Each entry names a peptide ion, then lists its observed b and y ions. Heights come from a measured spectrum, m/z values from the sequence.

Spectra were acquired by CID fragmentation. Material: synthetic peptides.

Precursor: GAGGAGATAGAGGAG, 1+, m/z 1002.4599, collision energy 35
(389.178 50) [y6];(442.204 25) [b7];(460.215 100) [y7];(543.252 225) [b8];(561.263 400) [y8]
(614.289 250) [b9];(632.300 75) [y9];(671.311 225) [b10];(689.321 350) [y10];(760.358 150) [y11]
(799.369 50) [b12];(817.380 175) [y12];(856.391 999) [b13];(874.401 874) [y13]

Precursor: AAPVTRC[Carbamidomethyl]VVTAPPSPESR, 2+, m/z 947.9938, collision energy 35
(440.250 10) [b5];(471.238 50) [y9++];(488.246 90) [y4];(575.278 40) [y5];(596.352 100) [b6]
(612.332 80) [b12++];(650.322 10) [y12++];(672.331 90) [y6];(704.374 10) [b14++];(728.372 90) [y13++]
(752.901 280) [b15++];(756.382 60) [b7];(769.384 999) [y7];(778.896 50) [y14++];(817.422 20) [b16++]
(828.430 30) [y15++];(840.421 250) [y8];(855.451 90) [b8];(860.938 10) [b17++];(876.957 260) [y16++]
(912.475 70) [y17++];(941.469 160) [y9];(954.519 40) [b9];(1040.537 210) [y10];(1055.567 140) [b10]
(1126.604 749) [b11];(1139.605 130) [y11];(1223.656 30) [b12];(1299.636 210) [y12];(1407.741 150) [b14]
(1633.837 380) [b16];(1720.869 60) [b17]

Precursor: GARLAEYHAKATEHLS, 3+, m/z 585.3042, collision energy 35
(219.134 37) [y2];(356.193 37) [y3];(449.730 296) [b8++];(469.288 148) [b5];(485.235 370) [y4]
(497.259 37) [y9++];(549.296 111) [b10++];(598.331 481) [b6];(635.339 111) [b12++];(657.320 111) [y6]
(699.860 185) [b13++];(761.394 222) [b7];(768.389 999) [b14++];(785.415 111) [y7];(856.452 148) [y8]
(898.453 74) [b8];(969.490 37) [b9]

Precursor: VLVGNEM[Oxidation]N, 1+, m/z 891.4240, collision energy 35
(280.096 20) [y2];(409.139 20) [y3];(483.293 80) [b5];(580.203 490) [y5];(612.335 190) [b6]
(679.272 999) [y6];(759.371 330) [b7]